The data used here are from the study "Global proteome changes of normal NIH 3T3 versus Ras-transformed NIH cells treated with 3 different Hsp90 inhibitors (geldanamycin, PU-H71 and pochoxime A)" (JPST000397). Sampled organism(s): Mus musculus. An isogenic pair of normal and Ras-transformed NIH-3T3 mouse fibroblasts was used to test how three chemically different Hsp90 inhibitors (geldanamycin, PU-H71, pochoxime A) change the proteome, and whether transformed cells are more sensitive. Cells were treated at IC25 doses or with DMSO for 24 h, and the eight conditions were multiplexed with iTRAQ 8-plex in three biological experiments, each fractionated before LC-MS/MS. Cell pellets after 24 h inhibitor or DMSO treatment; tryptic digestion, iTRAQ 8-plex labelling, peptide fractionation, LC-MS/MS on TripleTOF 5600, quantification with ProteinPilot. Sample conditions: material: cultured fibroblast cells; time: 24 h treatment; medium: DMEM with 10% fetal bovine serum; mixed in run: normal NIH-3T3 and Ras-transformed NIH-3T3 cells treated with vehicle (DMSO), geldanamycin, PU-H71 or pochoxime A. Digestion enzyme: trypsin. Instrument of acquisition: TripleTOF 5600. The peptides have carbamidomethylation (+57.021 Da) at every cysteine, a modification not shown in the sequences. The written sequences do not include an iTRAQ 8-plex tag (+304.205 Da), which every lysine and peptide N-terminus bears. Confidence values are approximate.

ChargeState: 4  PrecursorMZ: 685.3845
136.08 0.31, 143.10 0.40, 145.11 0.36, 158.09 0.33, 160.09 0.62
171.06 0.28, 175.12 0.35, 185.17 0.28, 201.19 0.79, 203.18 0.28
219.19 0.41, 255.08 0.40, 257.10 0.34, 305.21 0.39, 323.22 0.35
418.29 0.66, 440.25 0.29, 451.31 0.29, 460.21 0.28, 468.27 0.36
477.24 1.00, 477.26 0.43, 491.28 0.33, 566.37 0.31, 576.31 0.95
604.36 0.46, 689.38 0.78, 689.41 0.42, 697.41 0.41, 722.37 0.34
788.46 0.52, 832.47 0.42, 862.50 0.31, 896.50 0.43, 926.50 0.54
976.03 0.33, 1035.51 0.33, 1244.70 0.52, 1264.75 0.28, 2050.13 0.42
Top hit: EGLLDKTEIDEVVLVGGSTR
Match probability: 99%
Mods: only the fixed ones; Explained intensity: 40%; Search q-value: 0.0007; Protein: Heat shock 70 kDa protein 13 (Hspa13, Q8BM72); Position in protein: 391-410; Organism: Mus musculus; Observed mass: 2737.509 Da; Order taken from the database: E1-G2, L4-D5, K6-E8, I9-E11, G16-T19
Marked peaks:
ion	m/z
y5	477.24
y6	576.31
b11^2+	926.50
y8	788.46
y12	1244.70
b3	604.36
b5	832.47
b13	2050.13
tag ion	305.21
y1	175.12
b12^2+	976.03
y1-NH3	158.09
b2	491.28
y5-NH3	460.21